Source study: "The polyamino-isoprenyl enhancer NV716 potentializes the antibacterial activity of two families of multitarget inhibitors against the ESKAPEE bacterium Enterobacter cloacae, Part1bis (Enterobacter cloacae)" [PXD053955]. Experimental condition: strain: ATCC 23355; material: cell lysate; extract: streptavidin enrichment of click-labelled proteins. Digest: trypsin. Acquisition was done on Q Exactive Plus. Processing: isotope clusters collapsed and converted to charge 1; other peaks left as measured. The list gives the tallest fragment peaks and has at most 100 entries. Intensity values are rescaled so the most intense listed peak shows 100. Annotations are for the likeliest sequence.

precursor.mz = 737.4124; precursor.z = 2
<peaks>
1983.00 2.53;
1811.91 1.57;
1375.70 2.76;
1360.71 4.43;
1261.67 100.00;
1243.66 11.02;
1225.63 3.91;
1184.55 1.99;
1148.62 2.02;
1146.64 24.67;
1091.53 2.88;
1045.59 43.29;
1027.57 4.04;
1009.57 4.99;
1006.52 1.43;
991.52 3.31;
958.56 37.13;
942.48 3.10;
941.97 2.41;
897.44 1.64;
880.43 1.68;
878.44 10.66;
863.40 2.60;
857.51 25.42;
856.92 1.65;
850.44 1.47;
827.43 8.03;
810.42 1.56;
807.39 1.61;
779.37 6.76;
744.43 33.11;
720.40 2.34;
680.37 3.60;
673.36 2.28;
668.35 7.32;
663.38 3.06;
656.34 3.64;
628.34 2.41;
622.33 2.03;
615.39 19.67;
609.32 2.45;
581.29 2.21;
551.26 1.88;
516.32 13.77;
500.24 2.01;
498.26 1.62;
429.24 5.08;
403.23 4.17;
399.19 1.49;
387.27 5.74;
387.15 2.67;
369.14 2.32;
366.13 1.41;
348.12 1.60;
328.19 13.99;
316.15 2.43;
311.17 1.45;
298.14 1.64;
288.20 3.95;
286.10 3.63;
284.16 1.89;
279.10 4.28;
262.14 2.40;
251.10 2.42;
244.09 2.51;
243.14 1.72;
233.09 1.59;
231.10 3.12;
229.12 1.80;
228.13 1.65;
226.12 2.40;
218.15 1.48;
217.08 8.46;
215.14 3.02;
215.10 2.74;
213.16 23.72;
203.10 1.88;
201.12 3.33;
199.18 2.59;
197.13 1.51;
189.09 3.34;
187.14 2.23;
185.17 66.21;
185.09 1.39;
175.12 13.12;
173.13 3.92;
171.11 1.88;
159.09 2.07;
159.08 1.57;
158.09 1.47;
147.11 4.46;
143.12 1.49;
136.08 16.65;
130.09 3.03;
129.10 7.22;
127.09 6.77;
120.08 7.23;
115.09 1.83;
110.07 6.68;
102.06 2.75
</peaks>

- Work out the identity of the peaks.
  175.12,y1 +R
288.20,y2 +L
387.27,y3 +V
516.32,y4 +E
615.39,y5 +V
744.43,y6 +E
857.51,y7 +L
958.56,y8 +T
1045.59,y9 +S
1146.64,y10 +T
1261.67,y11 +D
213.16,b2 +LV
328.19,b3 +D
429.24,b4 +T
158.09,y1-NH3
1243.66,y11-H2O
622.33,y11-H2O 2+
498.26,b5-H2O
185.17,a2
187.14,TL-CO internal
189.09,TS internal
197.13,TL-H2O internal
201.12,EV-CO internal
215.10,VD internal
215.14,TL internal
217.08,DT internal
229.12,EV internal
243.14,LE internal
298.14,VDT-H2O internal
316.15,VDT internal
102.06,Imm-E

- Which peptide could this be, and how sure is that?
  LVDTSTLEVEVLR
Estimated probability: 99%
Competing matches: none close

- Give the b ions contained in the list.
  b2, b3 and b4.

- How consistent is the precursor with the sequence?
  Since the calculated m/z is 737.4116, the error works out to +1.1 ppm.

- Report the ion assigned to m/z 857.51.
  For m/z 857.51, the assignment is y7: the last 7 residues (LEVEVLR), charge 1+.